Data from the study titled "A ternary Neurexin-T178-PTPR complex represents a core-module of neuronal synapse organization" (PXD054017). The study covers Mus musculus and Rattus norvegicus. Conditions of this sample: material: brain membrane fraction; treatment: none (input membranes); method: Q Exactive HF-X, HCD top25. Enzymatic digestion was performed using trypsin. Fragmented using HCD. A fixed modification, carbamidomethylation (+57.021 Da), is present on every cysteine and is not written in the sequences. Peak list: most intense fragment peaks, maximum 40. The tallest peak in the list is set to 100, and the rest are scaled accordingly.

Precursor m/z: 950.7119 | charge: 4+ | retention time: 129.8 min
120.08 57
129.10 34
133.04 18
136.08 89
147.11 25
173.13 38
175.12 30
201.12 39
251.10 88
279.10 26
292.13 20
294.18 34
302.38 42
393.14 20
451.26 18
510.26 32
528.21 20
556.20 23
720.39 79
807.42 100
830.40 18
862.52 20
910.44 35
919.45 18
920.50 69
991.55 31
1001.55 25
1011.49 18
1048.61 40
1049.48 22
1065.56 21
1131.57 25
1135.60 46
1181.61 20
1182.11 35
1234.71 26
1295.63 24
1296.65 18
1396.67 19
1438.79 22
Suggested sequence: DYGGYLSTYILPAKGENQGQTFTCGSALSPITDFK
Confidence: fairly high
Modified residues: only the fixed ones; Molecular formula: C170H255N41O56S; Monoisotopic mass: 3798.8087 Da; Bond coverage: 13 of 34; Stretches of unproven order: D1-Y2, L6-F22, G25-S26, P30-I31, T32-D33
Marked peaks: imm. F (120.08) | y1-H2O (129.10) | imm. C(cam) (133.04) | imm. Y (136.08) | y1 (147.11) | internal-LS-CO (173.13) | internal-LS (201.12) | a2 (251.10) | b2 (279.10) | y2 (294.18) | b4 (393.14) | y4 (510.26) | a5 (528.21) | b5 (556.20) | y6 (720.39) | y7 (807.42) | y8 (920.50) | y9 (991.55) | y11 (1135.60) | y12 (1295.63) | y12+i (1296.65) | y13 (1396.67)